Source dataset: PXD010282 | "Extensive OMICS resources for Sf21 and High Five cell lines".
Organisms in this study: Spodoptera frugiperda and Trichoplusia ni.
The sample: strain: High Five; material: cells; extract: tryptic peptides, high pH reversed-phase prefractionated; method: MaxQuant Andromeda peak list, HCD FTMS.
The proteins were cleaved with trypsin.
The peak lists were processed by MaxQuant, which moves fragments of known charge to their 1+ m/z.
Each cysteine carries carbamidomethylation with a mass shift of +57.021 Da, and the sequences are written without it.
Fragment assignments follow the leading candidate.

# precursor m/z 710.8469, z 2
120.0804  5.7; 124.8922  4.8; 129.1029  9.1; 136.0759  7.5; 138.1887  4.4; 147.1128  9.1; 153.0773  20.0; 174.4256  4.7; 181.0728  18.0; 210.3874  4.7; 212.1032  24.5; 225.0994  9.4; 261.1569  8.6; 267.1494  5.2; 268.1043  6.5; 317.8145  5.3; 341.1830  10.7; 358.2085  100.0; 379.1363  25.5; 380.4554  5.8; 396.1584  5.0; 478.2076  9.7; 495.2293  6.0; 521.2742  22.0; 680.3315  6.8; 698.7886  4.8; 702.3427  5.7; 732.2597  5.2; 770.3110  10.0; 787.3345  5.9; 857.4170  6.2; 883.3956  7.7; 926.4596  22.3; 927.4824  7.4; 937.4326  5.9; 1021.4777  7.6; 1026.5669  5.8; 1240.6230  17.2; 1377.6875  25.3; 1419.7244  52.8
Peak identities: 129.1029 [y1-H2O]; 136.0759 [immonium Y]; 147.1128 [y1]; 153.0773 [a1]; 181.0728 [b1]; 212.1032 [int. PN]; 261.1569 [y2]; 268.1043 [b2]; 341.1830 [y3-NH3]; 358.2085 [y3]; 379.1363 [b3-NH3]; 396.1584 [b3]; 478.2076 [b4-NH3]; 495.2293 [b4]; 521.2742 [y4]; 702.3427 [p-NH3^2]; 770.3110 [b6-NH3]; 787.3345 [b6]; 883.3956 [b7-NH3]; 926.4596 [y7]; 1240.6230 [y10]
Proposed peptide: (carb)-HSQVYELYPNK (0.90)
Mods: carbamylation on the N-terminus
Chemical formula: C64H93N17O20
Monoisotopic mass: 1419.6783 Da
Bond coverage: 9 of 10
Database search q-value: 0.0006
Measured neutral mass: 1419.679 Da
Residues the ladder does not order: Y5-E6